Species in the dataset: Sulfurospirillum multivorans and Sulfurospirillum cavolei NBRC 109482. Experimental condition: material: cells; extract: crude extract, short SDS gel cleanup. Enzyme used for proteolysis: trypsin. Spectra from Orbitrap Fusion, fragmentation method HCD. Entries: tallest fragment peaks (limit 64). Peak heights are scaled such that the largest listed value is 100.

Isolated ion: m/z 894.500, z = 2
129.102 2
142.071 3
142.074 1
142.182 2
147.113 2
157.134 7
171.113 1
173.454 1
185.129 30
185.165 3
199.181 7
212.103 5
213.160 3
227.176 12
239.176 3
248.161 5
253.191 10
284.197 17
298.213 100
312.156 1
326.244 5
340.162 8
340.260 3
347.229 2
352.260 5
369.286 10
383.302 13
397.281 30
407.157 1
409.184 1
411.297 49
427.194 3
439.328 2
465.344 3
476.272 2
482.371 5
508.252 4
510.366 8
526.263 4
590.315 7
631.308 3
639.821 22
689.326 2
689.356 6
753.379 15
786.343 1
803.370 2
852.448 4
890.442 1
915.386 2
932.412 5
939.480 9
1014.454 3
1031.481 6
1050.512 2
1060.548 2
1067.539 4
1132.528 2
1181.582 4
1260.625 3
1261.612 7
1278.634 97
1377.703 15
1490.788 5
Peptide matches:
#1 ALIIVPNQSVYNEVTK (confidence 0.99)
Chemical formula: C81H134N20O25
Backbone bonds with an ion: 14 of 15
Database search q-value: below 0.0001
Measured neutral mass: 1786.985 Da
Order not fixed by the main ion series: A1-L2
Matched peaks:
ion	m/z
y1-H2O	129.10
y1	147.11
a2	157.13
b2	185.13
IV-CO internal	185.17
LI-CO internal	199.18
PN internal	212.10
IV internal	213.16
LI internal	227.18
y2	248.16
b3	298.21
IIV internal	326.24
PNQ internal	340.16
LII internal	340.26
y3	347.23
a4	383.30
YNE internal	407.16
b4	411.30
PNQS internal	427.19
LIIV internal	439.33
y4	476.27
a5	482.37
b5	510.37
PNQSV internal	526.26
y5	590.32
y11-NH3^2	631.31
y11^2	639.82
PNQSVY internal	689.33
y12^2	689.36
y6	753.38
y7	852.45
y8	939.48
y9-NH3	1050.51
y9	1067.54
y10	1181.58
y11-H2O	1260.63
y11-NH3	1261.61
y11	1278.63
y12	1377.70
y13	1490.79